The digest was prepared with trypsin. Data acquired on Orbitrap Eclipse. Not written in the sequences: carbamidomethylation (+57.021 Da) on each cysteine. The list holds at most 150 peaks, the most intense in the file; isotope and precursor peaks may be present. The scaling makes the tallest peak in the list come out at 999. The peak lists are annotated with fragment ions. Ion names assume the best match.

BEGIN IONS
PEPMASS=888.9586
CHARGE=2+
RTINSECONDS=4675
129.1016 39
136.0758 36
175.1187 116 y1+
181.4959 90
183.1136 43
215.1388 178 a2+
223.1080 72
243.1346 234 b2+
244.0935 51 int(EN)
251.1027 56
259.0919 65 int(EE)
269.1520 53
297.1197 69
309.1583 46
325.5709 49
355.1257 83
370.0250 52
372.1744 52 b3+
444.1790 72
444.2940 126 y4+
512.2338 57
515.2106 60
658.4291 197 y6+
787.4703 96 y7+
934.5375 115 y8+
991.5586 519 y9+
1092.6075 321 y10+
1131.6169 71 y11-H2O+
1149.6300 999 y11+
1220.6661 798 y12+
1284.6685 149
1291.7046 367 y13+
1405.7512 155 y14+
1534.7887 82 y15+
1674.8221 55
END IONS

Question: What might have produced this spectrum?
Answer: IEENAAGTGFETIGLVR (confidence 99%)

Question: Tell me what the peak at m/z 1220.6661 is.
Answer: Peak m/z 1220.6661 -> y12+: the last 12 residues (AGTGFETIGLVR), charge 1+.

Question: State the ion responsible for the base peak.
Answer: It is y11+ at m/z 1149.6300: the last 11 residues (GTGFETIGLVR), charge 1+.

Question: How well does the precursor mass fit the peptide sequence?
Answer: Calc. m/z 888.9600, error -1.5 ppm.

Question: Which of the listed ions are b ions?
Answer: b2 and b3.